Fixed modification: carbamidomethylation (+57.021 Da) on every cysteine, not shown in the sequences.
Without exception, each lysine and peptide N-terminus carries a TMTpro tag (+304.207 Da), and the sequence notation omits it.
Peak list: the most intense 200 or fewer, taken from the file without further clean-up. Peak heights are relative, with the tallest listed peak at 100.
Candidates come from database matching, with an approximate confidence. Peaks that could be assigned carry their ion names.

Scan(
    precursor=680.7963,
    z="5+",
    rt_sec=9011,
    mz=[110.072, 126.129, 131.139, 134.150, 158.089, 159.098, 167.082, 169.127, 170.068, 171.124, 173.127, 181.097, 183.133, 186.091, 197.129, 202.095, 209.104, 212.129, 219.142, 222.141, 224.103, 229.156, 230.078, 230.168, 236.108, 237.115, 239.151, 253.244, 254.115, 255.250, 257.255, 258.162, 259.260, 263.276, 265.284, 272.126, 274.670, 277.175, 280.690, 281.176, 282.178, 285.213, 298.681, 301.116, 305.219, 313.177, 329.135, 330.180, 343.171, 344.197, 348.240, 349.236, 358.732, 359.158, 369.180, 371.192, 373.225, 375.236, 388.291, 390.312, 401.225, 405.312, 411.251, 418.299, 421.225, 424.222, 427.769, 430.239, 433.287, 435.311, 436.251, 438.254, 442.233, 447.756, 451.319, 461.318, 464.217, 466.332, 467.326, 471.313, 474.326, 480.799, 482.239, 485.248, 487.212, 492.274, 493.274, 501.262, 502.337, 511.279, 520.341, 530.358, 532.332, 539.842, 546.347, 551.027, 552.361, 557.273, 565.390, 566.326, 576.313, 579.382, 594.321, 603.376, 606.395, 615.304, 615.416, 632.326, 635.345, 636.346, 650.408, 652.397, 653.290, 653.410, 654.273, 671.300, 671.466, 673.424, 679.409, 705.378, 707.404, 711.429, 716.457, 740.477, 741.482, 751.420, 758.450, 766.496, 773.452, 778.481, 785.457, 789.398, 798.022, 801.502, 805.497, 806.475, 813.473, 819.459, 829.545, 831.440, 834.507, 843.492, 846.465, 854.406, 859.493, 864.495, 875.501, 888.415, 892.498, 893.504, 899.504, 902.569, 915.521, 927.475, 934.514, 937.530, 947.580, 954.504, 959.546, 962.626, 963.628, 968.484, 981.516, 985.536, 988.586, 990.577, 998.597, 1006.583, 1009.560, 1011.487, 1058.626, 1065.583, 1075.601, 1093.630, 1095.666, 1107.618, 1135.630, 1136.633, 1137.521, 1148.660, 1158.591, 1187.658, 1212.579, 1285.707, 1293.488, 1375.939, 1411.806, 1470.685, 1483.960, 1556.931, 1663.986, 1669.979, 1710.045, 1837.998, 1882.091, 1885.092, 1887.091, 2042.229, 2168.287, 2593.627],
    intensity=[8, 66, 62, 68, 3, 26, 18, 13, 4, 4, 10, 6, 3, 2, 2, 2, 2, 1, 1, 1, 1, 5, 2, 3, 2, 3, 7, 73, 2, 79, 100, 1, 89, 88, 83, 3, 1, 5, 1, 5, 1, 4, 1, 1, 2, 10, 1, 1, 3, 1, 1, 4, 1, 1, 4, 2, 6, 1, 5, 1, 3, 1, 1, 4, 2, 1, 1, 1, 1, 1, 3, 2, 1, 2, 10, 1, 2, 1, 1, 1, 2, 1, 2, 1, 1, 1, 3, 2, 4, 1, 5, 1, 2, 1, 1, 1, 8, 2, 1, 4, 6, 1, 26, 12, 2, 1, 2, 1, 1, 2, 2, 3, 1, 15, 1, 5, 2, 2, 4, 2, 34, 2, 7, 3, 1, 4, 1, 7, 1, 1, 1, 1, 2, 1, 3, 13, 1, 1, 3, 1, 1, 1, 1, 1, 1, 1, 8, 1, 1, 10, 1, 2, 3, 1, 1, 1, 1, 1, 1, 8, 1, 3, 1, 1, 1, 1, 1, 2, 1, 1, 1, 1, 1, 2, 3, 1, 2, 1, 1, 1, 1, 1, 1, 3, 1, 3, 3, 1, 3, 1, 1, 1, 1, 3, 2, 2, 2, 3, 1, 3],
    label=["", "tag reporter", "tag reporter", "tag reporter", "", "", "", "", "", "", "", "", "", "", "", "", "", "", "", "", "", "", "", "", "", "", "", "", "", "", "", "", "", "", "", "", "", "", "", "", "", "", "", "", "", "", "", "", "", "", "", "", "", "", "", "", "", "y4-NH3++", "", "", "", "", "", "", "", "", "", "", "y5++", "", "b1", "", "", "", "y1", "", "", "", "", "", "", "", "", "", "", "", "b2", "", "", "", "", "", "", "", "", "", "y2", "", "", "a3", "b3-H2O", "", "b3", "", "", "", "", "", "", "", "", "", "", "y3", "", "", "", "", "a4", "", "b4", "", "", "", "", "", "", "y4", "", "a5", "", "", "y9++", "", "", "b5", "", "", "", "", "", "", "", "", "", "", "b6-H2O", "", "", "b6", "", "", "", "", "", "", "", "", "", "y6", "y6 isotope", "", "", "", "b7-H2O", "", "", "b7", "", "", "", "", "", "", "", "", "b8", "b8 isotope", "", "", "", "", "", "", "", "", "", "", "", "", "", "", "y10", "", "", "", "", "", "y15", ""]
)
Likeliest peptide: MGTLVSLEPSSVANDISKPVLTTK, almost certain, 99%
Mods: only the fixed ones
Matched intensity: 29%
Cleavages seen: 17 of 23
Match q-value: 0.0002

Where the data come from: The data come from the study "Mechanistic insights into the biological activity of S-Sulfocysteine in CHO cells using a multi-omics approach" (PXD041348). Sampled organism(s): Cricetulus griseus. Conditions of this sample: run type: fraction series; strain: CHO-K1 GS; material: cells; extract: tryptic peptides, high pH reversed-phase fraction; fraction: fraction 4. The protease here was trypsin. MS used: timsTOF Pro.